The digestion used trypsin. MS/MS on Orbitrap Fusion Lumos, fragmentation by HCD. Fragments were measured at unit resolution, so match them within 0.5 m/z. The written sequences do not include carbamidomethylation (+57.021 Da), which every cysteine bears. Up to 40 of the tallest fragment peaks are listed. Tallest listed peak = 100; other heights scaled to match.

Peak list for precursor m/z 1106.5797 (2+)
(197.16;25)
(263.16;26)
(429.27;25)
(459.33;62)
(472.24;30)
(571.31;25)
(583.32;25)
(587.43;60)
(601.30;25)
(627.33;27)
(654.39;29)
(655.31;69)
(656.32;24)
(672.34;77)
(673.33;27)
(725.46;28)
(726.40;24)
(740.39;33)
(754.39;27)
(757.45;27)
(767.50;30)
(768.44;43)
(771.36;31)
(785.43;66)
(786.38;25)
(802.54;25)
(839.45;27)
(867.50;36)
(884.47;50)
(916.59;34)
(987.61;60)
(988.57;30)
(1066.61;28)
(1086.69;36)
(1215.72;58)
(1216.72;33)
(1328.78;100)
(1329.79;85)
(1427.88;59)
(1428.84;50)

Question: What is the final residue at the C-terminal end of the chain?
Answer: Methionine (M).

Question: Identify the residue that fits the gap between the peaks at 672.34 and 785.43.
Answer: For a gap of 113.09, the match is leucine or isoleucine (L/I), with residue mass 113.08.

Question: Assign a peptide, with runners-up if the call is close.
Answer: IAEDENLVLEVANSQKPVLM [99%]

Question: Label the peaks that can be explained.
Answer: 263.16 is y2; 459.33 is y4; 587.43 is y5; 802.54 is y7; 916.59 is y8; 987.61 is y9; 1086.69 is y10; 1215.72 is y11; 1328.78 is y12; 1427.88 is y13; 771.36 is y14++; 429.27 is b4; 672.34 is b6; 785.43 is b7; 884.47 is b8; 654.39 is b6-H2O; 655.31 is b6-NH3; 767.50 is b7-H2O; 768.44 is b7-NH3; 867.50 is b8-NH3; 757.45 is a7; 656.32 is b6-NH3 isotope; 673.33 is b6 isotope; 786.38 is b7 isotope; 988.57 is y9 isotope; 1216.72 is y11 isotope; 1329.79 is y12 isotope; 1428.84 is y13 isotope